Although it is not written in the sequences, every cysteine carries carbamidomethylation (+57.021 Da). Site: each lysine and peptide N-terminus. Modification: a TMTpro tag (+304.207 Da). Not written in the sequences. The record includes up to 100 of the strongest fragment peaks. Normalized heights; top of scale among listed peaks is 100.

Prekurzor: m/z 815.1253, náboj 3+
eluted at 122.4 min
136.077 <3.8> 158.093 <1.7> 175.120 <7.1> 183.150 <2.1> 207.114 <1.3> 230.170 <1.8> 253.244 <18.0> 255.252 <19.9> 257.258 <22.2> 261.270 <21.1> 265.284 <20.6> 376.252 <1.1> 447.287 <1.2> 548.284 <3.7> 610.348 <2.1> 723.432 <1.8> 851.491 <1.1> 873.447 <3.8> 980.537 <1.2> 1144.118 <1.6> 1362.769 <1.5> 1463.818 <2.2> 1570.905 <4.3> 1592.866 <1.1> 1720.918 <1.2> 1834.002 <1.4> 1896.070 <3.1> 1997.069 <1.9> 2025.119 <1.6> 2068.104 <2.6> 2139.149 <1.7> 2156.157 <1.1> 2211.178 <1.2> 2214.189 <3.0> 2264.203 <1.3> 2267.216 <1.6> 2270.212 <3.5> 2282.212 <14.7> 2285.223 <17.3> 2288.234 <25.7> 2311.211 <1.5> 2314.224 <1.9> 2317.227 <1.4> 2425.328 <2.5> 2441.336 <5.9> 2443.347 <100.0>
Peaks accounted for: 136.077 immonium Y | 158.093 y1-17 | 175.120 y1 | 376.252 b1 | 447.287 b2 | 548.284 y4 | 610.348 b3 | 723.432 b4 | 851.491 b5 | 873.447 y7 | 980.537 b6 | 1362.769 y9 | 1463.818 y10 | 1570.905 b9 | 1592.866 y11 | 1720.918 y12 | 1834.002 y13 | 1896.070 b12 | 1997.069 y14 | 2025.119 b13 | 2068.104 y15 | 2156.157 b14 | 2443.347 precursor
Rank 1: AAYLQETGKPLDEMLR - 99%
Formula: C96[13C]14H181N23[15N]4O32S; Error: +4.2 ppm; Intensity explained: 44%; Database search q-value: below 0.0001; Measured neutral mass: 2442.354 Da

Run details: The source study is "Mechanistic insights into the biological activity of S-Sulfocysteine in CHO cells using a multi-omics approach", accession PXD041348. Sample from Cricetulus griseus. Experimental condition: run type: fraction series; strain: CHO-K1 GS; material: cells; extract: tryptic peptides, high pH reversed-phase fraction; fraction: fraction 3. The digesting enzyme was trypsin. The mass spectrometer used for acquisition was timsTOF Pro.